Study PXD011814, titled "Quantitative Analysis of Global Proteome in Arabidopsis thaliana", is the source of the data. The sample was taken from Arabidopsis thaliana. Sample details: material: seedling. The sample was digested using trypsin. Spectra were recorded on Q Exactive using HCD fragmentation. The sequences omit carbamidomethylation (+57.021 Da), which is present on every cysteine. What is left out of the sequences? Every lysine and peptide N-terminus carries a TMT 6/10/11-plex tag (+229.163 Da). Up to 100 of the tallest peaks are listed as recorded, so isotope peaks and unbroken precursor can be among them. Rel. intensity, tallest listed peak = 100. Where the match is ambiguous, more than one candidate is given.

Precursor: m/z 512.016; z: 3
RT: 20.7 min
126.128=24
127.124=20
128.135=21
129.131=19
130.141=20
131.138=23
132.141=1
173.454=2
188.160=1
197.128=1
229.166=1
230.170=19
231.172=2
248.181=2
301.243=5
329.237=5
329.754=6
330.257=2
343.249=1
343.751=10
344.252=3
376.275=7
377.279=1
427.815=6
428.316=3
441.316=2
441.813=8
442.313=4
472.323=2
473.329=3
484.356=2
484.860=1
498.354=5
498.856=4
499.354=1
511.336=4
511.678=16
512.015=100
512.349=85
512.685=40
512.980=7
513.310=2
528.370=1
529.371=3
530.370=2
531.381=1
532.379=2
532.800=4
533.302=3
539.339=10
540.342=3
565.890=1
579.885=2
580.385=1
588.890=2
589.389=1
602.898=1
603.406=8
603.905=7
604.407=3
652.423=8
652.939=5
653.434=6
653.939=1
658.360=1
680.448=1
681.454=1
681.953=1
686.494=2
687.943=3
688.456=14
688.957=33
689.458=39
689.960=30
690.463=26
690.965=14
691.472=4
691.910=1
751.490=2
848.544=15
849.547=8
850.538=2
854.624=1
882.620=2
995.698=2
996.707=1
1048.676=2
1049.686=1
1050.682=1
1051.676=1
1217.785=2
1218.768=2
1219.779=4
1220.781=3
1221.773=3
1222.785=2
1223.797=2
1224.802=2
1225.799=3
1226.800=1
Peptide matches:
1. VKPVIYK [0.99]
Calculated mass: 1533.0263 Da
Share of listed intensity explained: 63%
Bond coverage: 6 of 6
Organism: Arabidopsis thaliana
Precursor neutral mass: 1533.026 Da
Peak labels: 512.015 prec^3, 512.349 prec^3 M+1, 512.685 prec^3 M+2, 126.128 reporter ion, 131.138 reporter ion, 128.135 reporter ion, 130.141 reporter ion, 127.124 reporter ion, 129.131 reporter ion, 230.170 whole tag, 848.544 y5, 343.751 b2^2, 539.339 y2, 603.406 y6^2, 441.813 b4^2, 849.547 y5 M+1, 652.423 y3, 603.905 y6^2 M+1, 376.275 y1, 498.354 b5^2, 329.237 b1, 301.243 a1, 442.313 b4^2 M+1, 498.856 b5^2 M+1, 540.342 y2 M+1, 344.252 b2^2 M+1, 604.407 y6^2 M+2, 686.494 b2, 995.698 b5, 751.490 y4, 579.885 b6^2, 231.172 whole tag M+1, 882.620 b4, 996.707 b5 M+1, 499.354 b5^2 M+2, 580.385 b6^2 M+1, 854.624 a4, 377.279 y1 M+1, 132.141 reporter ion M+1